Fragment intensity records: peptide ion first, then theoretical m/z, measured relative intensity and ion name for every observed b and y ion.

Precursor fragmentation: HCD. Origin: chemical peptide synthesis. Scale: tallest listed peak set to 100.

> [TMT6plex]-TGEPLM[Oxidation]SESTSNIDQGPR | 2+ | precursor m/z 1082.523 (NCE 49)
175.119 22.0% (y1)
272.172 12.0% (y2)
329.193 19.0% (y3)
331.218 37.0% (b1)
388.239 39.0% (b2)
457.252 100.0% (y4)
517.282 65.0% (b3)
572.279 5.0% (y5)
614.335 18.0% (b4)
685.363 2.0% (y6)
727.419 20.0% (b5)
799.406 5.0% (y7)
886.438 10.0% (y8)
987.485 4.0% (y9)
1074.517 4.0% (y10)
1203.560 5.0% (y11)
1290.592 2.0% (y12)

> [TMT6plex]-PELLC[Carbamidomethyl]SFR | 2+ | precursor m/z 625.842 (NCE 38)
175.119 100.0% (y1)
322.187 17.0% (y2)
327.223 2.0% (b1)
409.219 14.0% (y3)
456.266 63.0% (b2)
569.250 15.0% (y4)
569.350 78.0% (b3)
682.334 11.0% (y5)
682.434 54.0% (b4)
795.418 32.0% (y6)
842.464 23.0% (b5)
924.461 10.0% (y7)
929.496 22.0% (b6)

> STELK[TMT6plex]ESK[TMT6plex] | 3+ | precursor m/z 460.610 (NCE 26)
189.087 24.0% (b2)
318.130 22.0% (b3)
376.276 25.0% (y1)
394.739 11.0% (b5(2+))
463.308 50.0% (y2)
475.308 100.0% (y4(2+))
531.850 71.0% (y5(2+))
592.350 78.0% (y3)
596.371 74.0% (y6(2+))

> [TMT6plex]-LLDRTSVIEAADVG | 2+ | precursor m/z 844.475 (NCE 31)
175.108 3.0% (y2)
343.254 3.0% (b1)
507.811 2.0% (b7(2+))
564.353 4.0% (b8(2+))
571.365 5.0% (b3)
628.874 16.0% (b9(2+))
664.393 14.0% (b10(2+))
699.911 13.0% (b11(2+))
757.425 100.0% (b12(2+))
806.959 21.0% (b13(2+))
1014.615 1.0% (b7)
1117.585 3.0% (y11)
1127.699 2.0% (b8)
1256.741 3.0% (b9)
1327.778 1.0% (b10)
1345.696 1.0% (y13)
1398.815 1.0% (b11)
1513.842 2.0% (b12)

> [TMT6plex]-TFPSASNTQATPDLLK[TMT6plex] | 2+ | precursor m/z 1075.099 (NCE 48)
331.218 100.0% (b1)
376.276 46.0% (y1)
478.286 44.0% (b2)
489.360 15.0% (y2)
575.339 2.0% (b3)
602.444 16.0% (y3)
662.371 13.0% (b4)
717.471 1.0% (y4)
733.408 8.0% (b5)
814.524 8.0% (y5)
820.440 4.0% (b6)
934.483 4.0% (b7)
1035.531 2.0% (b8)
1163.589 1.0% (b9)

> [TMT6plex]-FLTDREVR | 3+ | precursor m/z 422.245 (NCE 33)
175.119 47.0% (y1)
274.187 80.0% (y2)
280.169 100.0% (y4(2+))
337.683 8.0% (y5(2+))
377.239 64.0% (b1)
403.230 38.0% (y3)
431.753 28.0% (b5(2+))
444.749 18.0% (y7(2+))
490.323 57.0% (b2)
496.274 55.0% (b6(2+))
545.808 19.0% (b7(2+))
591.370 15.0% (b3)
706.397 41.0% (b4)

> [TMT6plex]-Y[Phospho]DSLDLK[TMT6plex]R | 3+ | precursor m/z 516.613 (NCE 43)
175.119 100.0% (y1)
266.692 9.0% (y2(2+))
323.234 100.0% (y3(2+))
380.748 10.0% (y4(2+))
473.200 18.0% (b1)
480.806 29.0% (y6(2+))
538.319 8.0% (y7(2+))
588.227 40.0% (b2)
675.259 29.0% (b3)
687.360 12.0% (b7(2+))
788.343 8.0% (b4)
903.370 34.0% (b5)

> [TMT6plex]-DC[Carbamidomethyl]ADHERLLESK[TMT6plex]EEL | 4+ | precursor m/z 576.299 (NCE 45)
132.102 50.0% (y1)
345.197 57.0% (b1)
371.836 41.0% (b7(3+))
409.531 10.0% (b8(3+))
414.679 25.0% (b5(2+))
447.226 6.0% (b9(3+))
479.200 10.0% (b6(2+))
482.263 6.0% (y6(2+))
490.240 9.0% (b10(3+))
505.228 47.0% (b2)
519.251 8.0% (b11(3+))
557.251 45.0% (b7(2+))
576.265 18.0% (b3)
613.793 12.0% (b8(2+))
638.337 13.0% (b12(3+))
670.335 9.0% (b9(2+))
673.398 3.0% (y9(2+))
681.351 8.0% (b13(3+))
691.292 100.0% (b4)
734.856 11.0% (b10(2+))
737.919 2.0% (y10(2+))
747.445 3.0% (y4)
806.449 4.0% (y11(2+))
828.351 6.0% (b5)
834.477 5.0% (y5)
863.962 3.0% (y12(2+))
957.393 5.0% (b6)
963.520 4.0% (y6)

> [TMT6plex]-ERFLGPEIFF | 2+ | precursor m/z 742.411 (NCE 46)
166.086 37.1% (y1)
313.155 21.0% (y2)
359.213 33.9% (b1)
416.748 32.3% (b5(2+))
465.274 53.2% (b6(2+))
515.314 46.8% (b2)
529.795 100.0% (b7(2+))
662.382 14.5% (b3)
775.466 16.1% (b4)
832.488 43.6% (b5)
929.541 16.1% (b6)
1058.583 91.9% (b7)

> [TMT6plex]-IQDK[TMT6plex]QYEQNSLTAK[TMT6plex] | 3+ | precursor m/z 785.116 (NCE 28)
343.254 38.3% (b1)
376.276 42.6% (y1)
447.313 48.9% (y2)
471.313 12.8% (b2)
472.302 12.8% (b4(2+))
536.332 36.2% (b5(2+))
548.361 85.1% (y3)
586.340 91.5% (b3)
617.863 38.3% (b6(2+))
661.445 36.2% (y4)
682.385 87.3% (b7(2+))
746.414 63.8% (b8(2+))
748.477 46.8% (y5)
803.435 70.2% (b9(2+))
846.951 57.5% (b10(2+))
862.520 34.0% (y6)
884.504 100.0% (y11(2+))
903.494 44.7% (b11(2+))
942.017 8.5% (y12(2+))
954.017 21.3% (b12(2+))
989.536 8.5% (b13(2+))
990.578 27.7% (y7)
1006.047 25.5% (y13(2+))
1071.656 4.3% (b5)
1119.621 8.5% (y8)
1282.684 6.4% (y9)

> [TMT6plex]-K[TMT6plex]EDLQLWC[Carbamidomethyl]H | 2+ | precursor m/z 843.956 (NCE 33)
156.077 100.0% (y1)
316.107 64.0% (y2)
472.794 9.0% (b4(2+))
502.187 18.0% (y3)
536.824 96.0% (b5(2+))
587.428 13.0% (b1)
593.366 90.0% (b6(2+))
615.271 11.0% (y4)
686.405 31.0% (b7(2+))
716.471 8.0% (b2)
743.329 2.0% (y5)
766.421 33.0% (b8(2+))
831.498 52.0% (b3)
856.413 8.0% (y6)
944.582 16.0% (b4)
1072.640 50.0% (b5)
1185.724 43.0% (b6)
1371.804 17.0% (b7)

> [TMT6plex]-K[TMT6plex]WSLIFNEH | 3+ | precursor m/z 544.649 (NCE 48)
156.077 92.0% (y1)
285.119 2.0% (y2)
294.218 11.0% (b1(2+))
387.257 17.0% (b2(2+))
399.162 1.0% (y3)
430.773 100.0% (b3(2+))
487.315 51.0% (b4(2+))
543.857 14.0% (b5(2+))
587.428 9.0% (b1)
617.392 3.0% (b6(2+))
674.413 1.0% (b7(2+))
773.507 3.0% (b2)
860.539 7.0% (b3)
973.624 5.0% (b4)

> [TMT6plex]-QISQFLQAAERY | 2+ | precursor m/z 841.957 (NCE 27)
338.182 26.7% (y2)
358.229 82.2% (b1)
467.225 8.9% (y3)
471.313 51.1% (b2)
558.345 22.2% (b3)
609.299 15.6% (y5)
686.403 24.4% (b4)
737.358 8.9% (y6)
751.420 100.0% (b11(2+))
850.442 26.7% (y7)
946.556 46.7% (b6)
997.510 22.2% (y8)
1074.615 44.4% (b7)
1125.569 15.6% (y9)
1145.652 28.9% (b8)
1212.601 84.4% (y10)
1216.689 20.0% (b9)
1325.685 88.9% (y11)
1345.731 31.1% (b10)

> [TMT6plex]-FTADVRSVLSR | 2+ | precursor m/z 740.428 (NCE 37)
175.119 44.0% (y1)
262.151 4.0% (y2)
375.235 2.0% (y3)
377.239 15.0% (b1)
408.756 22.0% (y7(2+))
466.270 2.0% (y8(2+))
474.303 3.0% (y4)
478.286 9.0% (b2)
501.788 2.0% (y9(2+))
549.323 6.0% (b3)
552.312 2.0% (y10(2+))
561.336 11.0% (y5)
609.856 5.0% (b9(2+))
653.372 12.0% (b10(2+))
664.350 100.0% (b4)
763.419 8.0% (b5)
816.505 36.0% (y7)
919.520 4.0% (b6)
1002.569 2.0% (y9)
1103.617 5.0% (y10)
1105.620 4.0% (b8)
1218.704 3.0% (b9)